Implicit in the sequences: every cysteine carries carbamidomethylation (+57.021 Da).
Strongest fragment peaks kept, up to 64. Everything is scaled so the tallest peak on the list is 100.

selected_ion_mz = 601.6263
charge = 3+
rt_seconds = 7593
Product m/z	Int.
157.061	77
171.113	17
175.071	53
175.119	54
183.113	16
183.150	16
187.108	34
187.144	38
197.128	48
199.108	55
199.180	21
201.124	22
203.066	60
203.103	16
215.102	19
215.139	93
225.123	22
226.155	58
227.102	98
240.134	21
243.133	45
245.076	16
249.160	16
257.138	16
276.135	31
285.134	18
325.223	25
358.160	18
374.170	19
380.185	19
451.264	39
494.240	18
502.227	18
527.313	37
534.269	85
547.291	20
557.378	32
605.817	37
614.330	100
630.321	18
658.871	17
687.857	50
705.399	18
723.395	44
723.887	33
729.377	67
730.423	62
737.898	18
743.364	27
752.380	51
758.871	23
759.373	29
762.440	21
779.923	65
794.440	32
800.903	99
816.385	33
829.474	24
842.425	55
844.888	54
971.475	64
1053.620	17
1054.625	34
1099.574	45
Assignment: SDPEFQKELDYYLR (almost certain, 99%)
PTMs: none | Chemical formula: C82H119N19O27 | Calculated monoisotopic mass: 1801.8523 Da | Precursor mass error: +2.7 ppm | Cleavages seen: 8 of 13 | Neutral mass: 1801.857 Da | Stretches of unproven order: S1-D2, F5-Q6, E8-D10, Y12-L13
Explained peaks: 175.071 = a2; 175.119 = y1; 203.066 = b2; 358.160 = int(ELD); 374.170 = int(PEF); 451.264 = y3; 502.227 = int(PEFQ); 534.269 = y12^3+; 605.817 = y9-NH3^2+; 614.330 = y4; 630.321 = int(PEFQK); 687.857 = y10^2+; 743.364 = y11-H2O^2+; 752.380 = y11^2+; 800.903 = y12^2+; 971.475 = y7; 1099.574 = y8

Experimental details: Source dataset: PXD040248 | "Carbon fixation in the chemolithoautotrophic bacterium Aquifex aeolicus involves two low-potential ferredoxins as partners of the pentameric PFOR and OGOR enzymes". The biological material was derived from Aquifex aeolicus. Sample details: strain: VF5; material: cells; medium: SME mineral medium with H2/CO2 and thiosulfate; time: late exponential phase; extract: soluble fraction. For digestion, trypsin was used. The instrument was Q Exactive, and the fragmentation method was HCD.